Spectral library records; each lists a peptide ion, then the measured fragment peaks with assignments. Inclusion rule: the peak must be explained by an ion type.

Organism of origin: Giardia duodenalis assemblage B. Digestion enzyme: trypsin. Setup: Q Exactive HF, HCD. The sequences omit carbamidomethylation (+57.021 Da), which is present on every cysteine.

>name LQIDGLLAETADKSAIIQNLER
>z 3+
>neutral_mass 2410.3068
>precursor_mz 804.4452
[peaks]
m/z:175.12 abundance:0.43 label:y1 | m/z:225.12 abundance:0.28 label:b2-NH3 | m/z:242.15 abundance:1.00 label:b2
m/z:286.14 abundance:0.19 label:IDG internal | m/z:302.13 abundance:0.19 label:AET internal | m/z:399.22 abundance:0.14 label:IDGL internal
m/z:470.26 abundance:0.11 label:b4 | m/z:659.35 abundance:0.16 label:y5 | m/z:772.43 abundance:0.28 label:y6
m/z:829.94 abundance:0.21 label:y15²⁺ | m/z:956.54 abundance:0.13 label:y8 | m/z:971.53 abundance:0.32 label:y18²⁺
m/z:1029.05 abundance:0.54 label:y19²⁺ | m/z:1043.58 abundance:0.35 label:y9 | m/z:1085.59 abundance:0.75 label:y20²⁺
m/z:1141.10 abundance:0.09 label:y21-NH3²⁺ | m/z:1171.67 abundance:0.10 label:y10 | m/z:1286.71 abundance:0.14 label:y11
m/z:1458.77 abundance:0.13 label:y13 | m/z:1658.86 abundance:0.10 label:y15
//
Probability correct: 99%